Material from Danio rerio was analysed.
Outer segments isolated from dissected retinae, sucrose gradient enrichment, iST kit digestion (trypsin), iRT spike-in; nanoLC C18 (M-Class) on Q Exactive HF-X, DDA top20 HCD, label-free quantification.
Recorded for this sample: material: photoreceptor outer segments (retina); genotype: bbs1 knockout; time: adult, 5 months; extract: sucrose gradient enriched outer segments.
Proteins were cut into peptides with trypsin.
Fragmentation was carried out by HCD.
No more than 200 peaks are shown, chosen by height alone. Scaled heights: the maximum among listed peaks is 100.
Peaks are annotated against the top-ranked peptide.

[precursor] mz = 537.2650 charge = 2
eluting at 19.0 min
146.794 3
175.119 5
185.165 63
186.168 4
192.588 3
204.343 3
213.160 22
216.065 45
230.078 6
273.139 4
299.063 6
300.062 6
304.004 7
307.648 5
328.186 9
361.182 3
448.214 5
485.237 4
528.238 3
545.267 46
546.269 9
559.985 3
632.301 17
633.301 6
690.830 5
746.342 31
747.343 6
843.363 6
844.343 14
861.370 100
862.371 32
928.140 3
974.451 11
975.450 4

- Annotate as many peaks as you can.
  175.119 (y1 +R), 361.182 (y3 +GE), 448.214 (y4 +S), 545.267 (y5 +P), 273.139 (y5++), 632.301 (y6 +S), 746.342 (y7 +N), 861.370 (y8 +D), 974.451 (y9 +L), 213.160 (b2 +VL), 328.186 (b3 +D), 528.238 (y5-NH3), 307.648 (y6-H2O++), 843.363 (y8-H2O), 844.343 (y8-NH3), 185.165 (a2), 230.078 (internal-DN), 186.168 (a2 M+1), 546.269 (y5 M+1), 633.301 (y6 M+1), 747.343 (y7 M+1), 862.371 (y8 M+1), 975.450 (y9 M+1)

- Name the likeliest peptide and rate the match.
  {"VLDNSPSGER": "99%"}

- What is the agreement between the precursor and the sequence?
  Since the calculated m/z is 537.2647, the error works out to +0.5 ppm.

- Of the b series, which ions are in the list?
  b2 and b3.

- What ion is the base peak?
  Peak at m/z 861.370, assigned y8: the last 8 residues (DNSPSGER), charge 1+.